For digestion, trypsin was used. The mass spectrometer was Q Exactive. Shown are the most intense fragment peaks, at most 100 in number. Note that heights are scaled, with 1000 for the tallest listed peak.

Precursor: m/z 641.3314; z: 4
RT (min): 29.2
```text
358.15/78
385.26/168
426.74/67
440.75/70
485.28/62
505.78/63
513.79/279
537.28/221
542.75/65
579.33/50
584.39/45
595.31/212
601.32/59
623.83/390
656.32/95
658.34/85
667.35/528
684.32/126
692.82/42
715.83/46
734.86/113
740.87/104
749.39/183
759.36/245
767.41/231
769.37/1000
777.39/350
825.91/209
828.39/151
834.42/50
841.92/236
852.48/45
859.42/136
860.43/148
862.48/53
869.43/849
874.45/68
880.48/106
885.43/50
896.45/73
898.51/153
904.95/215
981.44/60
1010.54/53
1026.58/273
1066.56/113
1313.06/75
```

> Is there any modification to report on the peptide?
No modifications to list.

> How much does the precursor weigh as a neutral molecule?
2561.296 Da = 4 × (m/z − 1.00728).

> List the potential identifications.
KAHELSTIEGYSGYGAEQGAKPLR, probability 99%

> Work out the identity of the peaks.
y13(2+) 667.35, y12(2+) 623.83, y15(2+) 777.39, y10(2+) 513.79, y10 1026.58, y16(2+) 841.92, b7 767.41, y11(2+) 595.31, b7-18 749.39, y3 385.26, y8 898.51, b10 1066.56, b8 880.48, y13-18(2+) 658.34, b8(2+) 440.75, y9(2+) 485.28, b19-17(2+) 981.44, b8-18 862.48, b5 579.33, y5 584.39

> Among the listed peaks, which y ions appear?
y3, y5, y8, y9, y10, y11, y12, y13, y15 and y16.